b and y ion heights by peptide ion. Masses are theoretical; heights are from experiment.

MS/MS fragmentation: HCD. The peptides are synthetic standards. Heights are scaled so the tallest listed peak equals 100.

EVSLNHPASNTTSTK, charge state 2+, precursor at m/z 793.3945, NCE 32
[147.1128,10] <y1+>
[229.1183,6] <b2+>
[248.1605,11] <y2+>
[316.1503,9] <b3+>
[335.1925,13] <y3+>
[429.2344,2] <b4+>
[436.2402,5] <y4+>
[453.7300,3] <y9++>
[522.2595,9] <y10++>
[537.2878,4] <y5+>
[543.2773,5] <b5+>
[579.2809,6] <y11++>
[635.8229,4] <y12++>
[651.3308,2] <y6+>
[679.3389,20] <y13++>
[680.3362,20] <b6+>
[728.8732,4] <y14++>
[738.3629,9] <y7+>
[777.3890,1] <b7+>
[809.4000,9] <y8+>
[848.4261,2] <b8+>
[906.4527,100] <y9+>
[1043.5116,15] <y10+>
[1049.5011,2] <b10+>
[1150.5487,2] <b11+>
[1157.5546,13] <y11+>
[1251.5964,2] <b12+>
[1270.6385,2] <y12+>
[1338.6284,2] <b13+>
[1357.6707,5] <y13+>
[1439.6761,1] <b14+>

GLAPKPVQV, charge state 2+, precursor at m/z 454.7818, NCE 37
[118.0863,18] <y1+>
[171.1128,100] <b2+>
[242.1499,11] <b3+>
[246.1448,23] <y2+>
[334.2105,3] <y6++>
[339.2027,1] <b4+>
[345.2133,3] <y3+>
[442.2660,43] <y4+>
[467.2976,1] <b5+>
[564.3504,3] <b6+>
[570.3610,9] <y5+>
[663.4188,5] <b7+>
[667.4138,15] <y6+>
[738.4509,6] <y7+>
[791.4774,1] <b8+>

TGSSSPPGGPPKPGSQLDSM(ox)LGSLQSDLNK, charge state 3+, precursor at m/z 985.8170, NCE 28
[147.1128,10] <y1+>
[159.0764,6] <b2+>
[246.1084,8] <b3+>
[261.1557,12] <y2+>
[333.1405,5] <b4+>
[374.2398,10] <y3+>
[420.1725,16] <b5+>
[489.2667,7] <y4+>
[517.2253,8] <b6+>
[576.2988,16] <y5+>
[704.3574,17] <y6+>
[728.3210,17] <b9+>
[817.4414,11] <y7+>
[824.4023,8] <b18++>
[904.4734,16] <y8+>
[953.4648,23] <y18++>
[961.4949,50] <y9+>
[997.9780,9] <b21++>
[1074.5790,18] <y10+>
[1114.5649,28] <y21++>
[1143.0757,13] <y22++>
[1171.5864,13] <y23++>
[1220.1128,49] <y24++>
[1221.6144,20] <y11+>
[1268.6393,100] <y25++>
[1308.6464,19] <y12+>
[1312.1553,11] <y26++>
[1423.6733,15] <y13+>

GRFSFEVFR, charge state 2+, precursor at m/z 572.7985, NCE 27
[175.1190,100] <y1+>
[214.1299,43] <b2+>
[322.1874,14] <y2+>
[361.1983,6] <b3+>
[362.6743,2] <b6++>
[412.2085,7] <b7++>
[421.2558,73] <y3+>
[448.2303,4] <b4+>
[466.2372,10] <y7++>
[544.2878,12] <y8++>
[550.2984,30] <y4+>
[595.2987,8] <b5+>
[697.3668,24] <y5+>
[724.3413,77] <b6+>
[784.3988,38] <y6+>
[823.4097,63] <b7+>
[931.4672,81] <y7+>
[970.4781,56] <b8+>

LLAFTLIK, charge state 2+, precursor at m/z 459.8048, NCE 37
[147.1128,58] <y1+>
[227.1754,44] <b2+>
[260.1969,47] <y2+>
[474.3286,23] <y4+>
[621.3970,30] <y5+>
[692.4341,100] <y6+>

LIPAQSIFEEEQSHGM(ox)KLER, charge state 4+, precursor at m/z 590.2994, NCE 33
[175.1190,39] <y1+>
[227.1754,11] <b2+>
[304.1616,9] <y2+>
[417.2456,10] <y3+>
[443.7318,15] <y7++>
[487.2478,22] <y8++>
[545.9193,6] <y13+++>
[551.2771,20] <y9++>
[610.3559,13] <b6+>
[615.7984,33] <y10++>
[680.3197,48] <y11++>
[744.8410,47] <y12++>
[749.3975,29] <y6+>
[818.3752,74] <y13++>
[874.9172,17] <y14++>
[886.4564,62] <y7+>
[918.4332,100] <y15++>
[973.4884,15] <y8+>
[982.4625,26] <y16++>

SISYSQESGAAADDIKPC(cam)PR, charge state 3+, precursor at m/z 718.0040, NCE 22
[175.1190,3] <y1+>
[201.1234,45] <b2+>
[288.1554,17] <b3+>
[329.1787,5] <y5++>
[451.2187,5] <b4+>
[529.2551,6] <y4+>
[538.2507,4] <b5+>
[571.7848,4] <y10++>
[635.8141,16] <y12++>
[679.3301,28] <y13++>
[743.8514,37] <y14++>
[807.8807,36] <y15++>
[851.3967,78] <y16++>
[932.9283,37] <y17++>
[976.4443,100] <y18++>

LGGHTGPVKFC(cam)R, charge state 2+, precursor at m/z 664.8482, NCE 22
[175.1190,16] <y1+>
[335.1496,9] <y2+>
[365.1932,56] <b4+>
[466.2408,70] <b5+>
[482.2180,27] <y3+>
[523.2623,25] <b6+>
[551.2847,47] <y9++>
[579.7955,44] <y10++>
[608.3062,40] <y11++>
[610.3130,24] <y4+>
[719.3835,16] <b8+>
[806.4341,34] <y6+>
[847.4785,22] <b9+>
[863.4556,100] <y7+>
[964.5033,77] <y8+>
[1154.5775,13] <b11+>